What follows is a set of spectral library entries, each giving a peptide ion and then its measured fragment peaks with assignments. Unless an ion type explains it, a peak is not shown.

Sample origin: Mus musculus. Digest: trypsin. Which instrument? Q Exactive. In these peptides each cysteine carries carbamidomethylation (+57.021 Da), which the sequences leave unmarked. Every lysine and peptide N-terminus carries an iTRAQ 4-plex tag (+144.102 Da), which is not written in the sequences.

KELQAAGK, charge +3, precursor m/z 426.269
101.071 9 immonium Q
145.108 33 cleaved tag
209.157 18 b1²⁺
273.679 100 b2²⁺
291.215 65 y1
330.221 38 b3²⁺
348.237 80 y2
394.250 53 b4²⁺
402.248 10 y3-NH3
417.307 4 b1
419.274 61 y3
420.595 8 parent-NH3³⁺
421.255 5 b5-NH3²⁺
429.769 7 b5²⁺
485.285 7 b7-NH3²⁺
490.312 46 y4
518.355 6 a2
546.350 19 b2
601.344 25 y5-NH3
618.371 5 y5
631.440 6 a3
659.435 12 b3
787.494 6 b4
Match probability: 0.99

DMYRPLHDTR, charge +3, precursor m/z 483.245
110.072 23 immonium H
112.087 7 immonium R-NH3
136.076 11 immonium Y
145.109 10 cleaved tag
157.109 3 y1-H2O
158.093 12 y1-NH3
175.119 40 y1
232.141 9 a1
253.093 12 HD internal
258.156 4 y2-H2O
259.140 12 y2-NH3
260.136 16 b1
264.630 4 y4²⁺
276.167 100 y2
355.674 4 b4²⁺
391.173 8 b2
460.743 5 b6²⁺
463.230 6 PLHD internal
526.246 6 a3
528.253 9 y4
529.276 5 b7²⁺
554.241 6 b3
578.273 5 b8-NH3²⁺
586.787 12 b8²⁺
641.338 3 y5
693.317 15 b4-NH3
738.391 14 y6
Match probability: 0.99